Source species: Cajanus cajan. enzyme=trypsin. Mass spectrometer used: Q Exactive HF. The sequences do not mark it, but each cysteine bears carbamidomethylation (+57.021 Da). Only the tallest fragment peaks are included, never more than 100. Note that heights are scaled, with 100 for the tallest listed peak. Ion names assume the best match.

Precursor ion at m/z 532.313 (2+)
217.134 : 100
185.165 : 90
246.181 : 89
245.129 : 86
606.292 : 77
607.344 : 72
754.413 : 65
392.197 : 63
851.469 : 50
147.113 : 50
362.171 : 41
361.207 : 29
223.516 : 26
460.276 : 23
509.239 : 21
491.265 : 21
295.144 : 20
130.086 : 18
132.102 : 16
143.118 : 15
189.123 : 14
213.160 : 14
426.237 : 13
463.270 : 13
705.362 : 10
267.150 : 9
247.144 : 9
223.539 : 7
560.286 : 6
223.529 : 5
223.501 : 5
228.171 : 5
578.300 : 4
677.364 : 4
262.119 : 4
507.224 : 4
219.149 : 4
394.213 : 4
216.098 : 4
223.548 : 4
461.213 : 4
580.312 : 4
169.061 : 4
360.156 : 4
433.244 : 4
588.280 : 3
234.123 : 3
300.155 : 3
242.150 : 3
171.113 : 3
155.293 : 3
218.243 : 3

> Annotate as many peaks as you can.
130.086: y1-NH3, 147.113: y1, 185.165: a2, 213.160: b2, 217.134: internal PF-CO, 219.149: internal FV-CO, 228.171: y2-H2O, 245.129: internal PF, 246.181: y2, 247.144: internal FV, 267.150: internal FF-CO, 295.144: internal FF, 361.207: y3, 362.171: internal FVD, 392.197: internal PFF, 394.213: internal FFV, 426.237: y7 2+, 460.276: y4, 491.265: internal VPFF, 509.239: internal FFVD, 606.292: internal PFFVD, 607.344: y5, 705.362: internal PFFVDV, 754.413: y6, 851.469: y7

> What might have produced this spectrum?
- LVPFFVDVK: firm

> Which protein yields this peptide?
Enoyl reductase (ER) domain-containing protein (KK1_022433, A0A151TP14), residues 247 to 255.

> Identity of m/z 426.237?
The peak at m/z 426.237 belongs to y7 2+, i.e. the last 7 residues (PFFVDVK), charge 2+.

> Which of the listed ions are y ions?
y1, y2, y3, y4, y5, y6 and y7.

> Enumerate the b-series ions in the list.
b2.